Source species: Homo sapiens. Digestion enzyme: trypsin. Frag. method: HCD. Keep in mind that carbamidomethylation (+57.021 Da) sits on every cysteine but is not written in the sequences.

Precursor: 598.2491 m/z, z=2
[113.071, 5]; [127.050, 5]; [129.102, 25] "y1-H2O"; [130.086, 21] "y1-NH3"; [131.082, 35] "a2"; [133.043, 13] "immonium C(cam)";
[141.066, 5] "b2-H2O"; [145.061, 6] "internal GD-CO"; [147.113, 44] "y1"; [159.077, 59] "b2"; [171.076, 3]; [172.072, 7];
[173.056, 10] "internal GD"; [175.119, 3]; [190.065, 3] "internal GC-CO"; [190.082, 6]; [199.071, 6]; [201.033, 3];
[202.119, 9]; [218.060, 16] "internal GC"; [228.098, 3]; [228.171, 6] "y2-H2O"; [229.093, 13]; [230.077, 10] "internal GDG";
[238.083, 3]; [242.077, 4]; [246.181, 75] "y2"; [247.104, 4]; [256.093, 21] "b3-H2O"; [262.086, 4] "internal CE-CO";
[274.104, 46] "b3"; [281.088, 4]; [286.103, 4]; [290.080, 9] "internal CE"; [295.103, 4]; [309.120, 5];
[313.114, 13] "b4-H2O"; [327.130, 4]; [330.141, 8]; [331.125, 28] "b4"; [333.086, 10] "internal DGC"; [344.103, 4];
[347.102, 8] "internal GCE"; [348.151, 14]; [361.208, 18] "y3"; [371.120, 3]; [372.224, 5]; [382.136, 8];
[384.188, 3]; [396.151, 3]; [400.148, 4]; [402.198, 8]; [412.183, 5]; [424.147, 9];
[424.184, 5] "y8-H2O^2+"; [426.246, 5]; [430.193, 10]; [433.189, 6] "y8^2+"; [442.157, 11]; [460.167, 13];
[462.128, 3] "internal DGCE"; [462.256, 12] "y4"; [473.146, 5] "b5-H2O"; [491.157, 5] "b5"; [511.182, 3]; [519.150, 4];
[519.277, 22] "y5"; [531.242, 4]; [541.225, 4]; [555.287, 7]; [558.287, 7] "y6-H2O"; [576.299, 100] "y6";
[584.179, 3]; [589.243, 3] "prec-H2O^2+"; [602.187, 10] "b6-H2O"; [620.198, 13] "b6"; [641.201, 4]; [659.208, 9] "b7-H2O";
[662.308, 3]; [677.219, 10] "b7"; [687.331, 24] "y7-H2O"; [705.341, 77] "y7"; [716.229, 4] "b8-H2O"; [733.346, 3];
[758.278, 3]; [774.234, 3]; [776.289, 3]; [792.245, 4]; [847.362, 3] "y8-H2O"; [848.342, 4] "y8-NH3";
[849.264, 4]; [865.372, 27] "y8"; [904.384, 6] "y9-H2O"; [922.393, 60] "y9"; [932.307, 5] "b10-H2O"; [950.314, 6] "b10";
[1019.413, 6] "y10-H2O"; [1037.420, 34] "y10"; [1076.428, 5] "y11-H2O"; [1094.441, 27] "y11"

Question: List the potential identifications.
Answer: TGDGCEGGTDVK (almost certain, 99%)

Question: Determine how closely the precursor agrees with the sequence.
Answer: The theoretical value, m/z 598.2484, yields a relative error of +1.1 ppm.

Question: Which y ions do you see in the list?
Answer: y1, y2, y3, y4, y5, y6, y7, y8, y9, y10 and y11.

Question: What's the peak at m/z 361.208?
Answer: m/z 361.208 represents y3, namely the last 3 residues (DVK), charge 1+.

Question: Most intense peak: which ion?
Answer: m/z 576.299: y6, the last 6 residues (GGTDVK), charge 1+.